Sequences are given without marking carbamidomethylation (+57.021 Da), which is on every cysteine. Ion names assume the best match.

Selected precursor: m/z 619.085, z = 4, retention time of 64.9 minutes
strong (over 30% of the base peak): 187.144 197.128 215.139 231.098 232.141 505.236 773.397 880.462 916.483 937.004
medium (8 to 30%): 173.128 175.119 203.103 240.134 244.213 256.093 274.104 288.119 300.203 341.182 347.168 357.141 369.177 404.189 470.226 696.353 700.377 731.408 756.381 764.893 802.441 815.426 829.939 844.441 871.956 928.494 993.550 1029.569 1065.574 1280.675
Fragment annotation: 232.14 = y2, 187.14 = a2, 505.24 = y5, 916.48 = y9, 215.14 = b2, 773.40 = y14++, 880.46 = y16++, 937.00 = y17++, 197.13 = b2-H2O, 231.10 = TE internal, 203.10 = TE-CO internal, 404.19 = y4, 731.41 = y7, 1029.57 = y10, 802.44 = y8, 871.96 = b16++, 829.94 = y15++, 470.23 = b5-H2O, 256.09 = EGS-H2O internal, 347.17 = y3, 1280.68 = y12, 696.35 = y13-NH3++, 274.10 = EGS internal, 288.12 = TEG internal, 993.55 = y18++, 175.12 = y1
Rank 1: ITEGSILTIHQNHLNALITGN(+0.98)GR, very high
Formula: C106H177N33O35
Bond coverage: 16 of 22
Species: Entamoeba histolytica
Order not shown by the fragments: I1-T2, E3-S5, H10-Q11, N12-H13

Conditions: Source organism: Entamoeba histolytica HM-1:IMSS. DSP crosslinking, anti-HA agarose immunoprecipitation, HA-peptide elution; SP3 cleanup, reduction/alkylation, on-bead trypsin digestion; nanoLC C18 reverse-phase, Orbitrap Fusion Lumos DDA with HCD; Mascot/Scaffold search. Experimental condition: strain: HM-1:IMSS; material: trophozoites; genotype: empty vector (pEhEx-HA mock); treatment: DSP crosslinking; medium: BIS medium; extract: anti-HA co-immunoprecipitation eluate. Digested with trypsin. The mass spectrometer used for acquisition was Orbitrap Fusion Lumos.